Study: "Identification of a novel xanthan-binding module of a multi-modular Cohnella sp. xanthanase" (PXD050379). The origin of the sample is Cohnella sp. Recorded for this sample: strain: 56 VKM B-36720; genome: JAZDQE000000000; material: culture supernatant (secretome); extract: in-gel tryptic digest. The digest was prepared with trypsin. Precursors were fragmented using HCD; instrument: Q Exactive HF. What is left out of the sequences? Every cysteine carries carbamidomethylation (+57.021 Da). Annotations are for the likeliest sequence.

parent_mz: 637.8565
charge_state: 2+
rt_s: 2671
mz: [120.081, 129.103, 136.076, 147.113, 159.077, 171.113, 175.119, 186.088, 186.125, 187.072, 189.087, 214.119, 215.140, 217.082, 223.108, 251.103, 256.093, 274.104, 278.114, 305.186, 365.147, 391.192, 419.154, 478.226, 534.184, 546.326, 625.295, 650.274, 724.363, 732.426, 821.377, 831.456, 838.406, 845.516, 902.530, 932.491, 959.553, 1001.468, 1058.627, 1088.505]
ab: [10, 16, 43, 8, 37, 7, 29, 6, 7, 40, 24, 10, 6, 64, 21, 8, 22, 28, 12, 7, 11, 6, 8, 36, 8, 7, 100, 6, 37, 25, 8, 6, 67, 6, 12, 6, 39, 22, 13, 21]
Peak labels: 129.103 -> y1-H2O; 147.113 -> y1; 189.087 -> a2; 214.119 -> VGG internal; 217.082 -> b2; 305.186 -> y3; 546.326 -> y5; 732.426 -> y7; 845.516 -> y8; 902.530 -> y9; 959.553 -> y10; 1058.627 -> y11
Leading candidate: SEVGGLSVQIASK
Conf.: 99%
Modifications: none
Chemical formula: C54H95N15O20
Mass error: +8.4 ppm
Share of listed intensity explained: 27%
Bonds covered: 8 of 12
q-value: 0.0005
Measured neutral mass: 1273.698 Da
Residues the ladder does not order: S1-E2, S7-V8, Q9-I10, A11-S12